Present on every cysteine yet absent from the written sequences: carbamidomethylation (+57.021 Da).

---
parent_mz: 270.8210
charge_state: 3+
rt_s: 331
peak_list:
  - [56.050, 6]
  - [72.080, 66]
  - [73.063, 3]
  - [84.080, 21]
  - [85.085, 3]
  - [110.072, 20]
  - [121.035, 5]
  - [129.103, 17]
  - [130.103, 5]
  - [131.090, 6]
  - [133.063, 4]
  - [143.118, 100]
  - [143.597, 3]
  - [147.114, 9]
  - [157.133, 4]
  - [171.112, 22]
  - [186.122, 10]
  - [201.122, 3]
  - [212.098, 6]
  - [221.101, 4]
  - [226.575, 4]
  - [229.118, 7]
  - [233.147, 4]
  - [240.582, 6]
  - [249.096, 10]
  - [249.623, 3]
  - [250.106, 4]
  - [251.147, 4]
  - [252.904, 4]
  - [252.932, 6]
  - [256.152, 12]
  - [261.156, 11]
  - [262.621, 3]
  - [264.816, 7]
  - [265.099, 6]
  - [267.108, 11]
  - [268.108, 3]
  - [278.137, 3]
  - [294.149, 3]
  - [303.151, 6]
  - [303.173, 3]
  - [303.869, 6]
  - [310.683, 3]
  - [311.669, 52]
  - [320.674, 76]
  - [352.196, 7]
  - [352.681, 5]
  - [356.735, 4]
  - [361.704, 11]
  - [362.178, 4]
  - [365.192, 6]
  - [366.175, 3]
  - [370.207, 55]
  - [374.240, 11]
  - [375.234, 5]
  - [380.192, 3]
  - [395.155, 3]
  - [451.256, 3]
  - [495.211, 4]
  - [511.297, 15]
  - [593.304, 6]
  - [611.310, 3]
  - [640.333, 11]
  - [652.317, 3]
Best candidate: AVEHINK - high, 99%
PTMs: none
Calculated mass: 809.4396 Da
Explained intensity: 75%
Protein match: Alpha-enolase (ENO1, P06733)
Peak labels:
mz,ion
143.118,a2
320.674,y5^2
72.080,imm(V)
370.207,y6^2
311.669,y5-18^2
171.112,b2
84.080,imm(K-17)
110.072,imm(H)
129.103,y1-18
511.297,y4
256.152,y4^2
374.240,y3
267.108,internal EH
640.333,y5
261.156,y2
249.096,internal EH-18
147.114,y1
229.118,internal VE
264.816,precursor-18^3
365.192,internal HIN
201.122,internal VE-28
380.192,internal EHI
366.175,internal VEH

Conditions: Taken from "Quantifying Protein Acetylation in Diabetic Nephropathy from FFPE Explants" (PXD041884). Biological source: Homo sapiens. Proteolytic enzyme: trypsin. Fragmentation by CID; spectra measured on 6550 iFunnel Q-TOF LC/MS.